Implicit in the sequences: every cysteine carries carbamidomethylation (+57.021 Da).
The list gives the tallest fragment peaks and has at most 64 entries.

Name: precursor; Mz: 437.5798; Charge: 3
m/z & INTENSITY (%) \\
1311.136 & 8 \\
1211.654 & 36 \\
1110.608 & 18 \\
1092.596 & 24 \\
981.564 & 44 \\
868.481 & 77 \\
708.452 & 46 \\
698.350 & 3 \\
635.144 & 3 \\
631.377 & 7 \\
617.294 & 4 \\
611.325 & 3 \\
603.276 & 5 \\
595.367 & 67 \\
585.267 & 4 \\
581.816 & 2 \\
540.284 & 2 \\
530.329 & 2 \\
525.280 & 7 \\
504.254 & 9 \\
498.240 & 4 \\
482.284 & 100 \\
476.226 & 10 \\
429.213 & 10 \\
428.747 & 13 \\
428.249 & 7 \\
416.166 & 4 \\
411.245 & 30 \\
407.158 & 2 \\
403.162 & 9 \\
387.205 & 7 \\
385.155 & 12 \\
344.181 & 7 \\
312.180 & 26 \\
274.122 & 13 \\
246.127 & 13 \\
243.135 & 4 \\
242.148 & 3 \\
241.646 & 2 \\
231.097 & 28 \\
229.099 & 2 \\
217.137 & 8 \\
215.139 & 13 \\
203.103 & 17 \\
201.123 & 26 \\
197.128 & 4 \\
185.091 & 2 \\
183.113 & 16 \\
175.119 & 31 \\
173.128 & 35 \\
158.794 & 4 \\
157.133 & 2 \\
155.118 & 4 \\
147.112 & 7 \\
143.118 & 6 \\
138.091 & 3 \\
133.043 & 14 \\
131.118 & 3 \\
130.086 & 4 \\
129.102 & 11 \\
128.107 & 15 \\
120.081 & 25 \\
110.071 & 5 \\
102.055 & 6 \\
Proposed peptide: VTELCLLAVHR
Reliability: confident, 99%
Modified residues: only the fixed ones; Elemental formula: C57H99N17O16S; Theoretical neutral mass: 1309.7176 Da; Error: -0.1 ppm; Matched intensity: 79%; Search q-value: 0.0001; Organism: Homo sapiens; Order not shown by the fragments: none
What each peak is: 102.055 Imm-E, 110.071 Imm-H, 133.043 Imm-C(cam), 173.128 a(2)+, 175.119 y(1)+, 183.113 b(2)-H2O+, 201.123 b(2)+, 203.103 internal TE-CO, 215.139 internal EL-CO, 231.097 internal TE, 241.646 y(4)++, 243.135 internal EL, 246.127 internal LC-CO, 274.122 internal LC, 312.180 y(2)+, 344.181 internal TEL, 385.155 internal ELC-H2O, 387.205 internal LCL, 403.162 internal ELC, 411.245 y(3)+, 482.284 y(4)+, 585.267 b(5)-H2O+, 595.367 y(5)+, 603.276 b(5)+, 698.350 b(6)-H2O+, 708.452 y(6)+, 868.481 y(7)+, 981.564 y(8)+, 1092.596 y(9)-H2O+, 1110.608 y(9)+, 1211.654 y(10)+

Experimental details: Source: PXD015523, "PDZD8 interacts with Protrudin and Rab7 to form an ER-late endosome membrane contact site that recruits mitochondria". Origin (species): Homo sapiens. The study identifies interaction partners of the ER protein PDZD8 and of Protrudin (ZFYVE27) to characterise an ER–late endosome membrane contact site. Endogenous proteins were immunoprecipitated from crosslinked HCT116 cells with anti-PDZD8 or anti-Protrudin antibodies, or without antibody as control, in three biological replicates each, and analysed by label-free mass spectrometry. Sample conditions: strain: HCT116; material: cells; treatment: DSP crosslinking; extract: immunoprecipitation, on-bead tryptic digest. Protease for the digest: trypsin. MS used: Q Exactive Plus. Peaks come from MaxQuant's processed lists, in which most multiply charged fragments are given as 1+.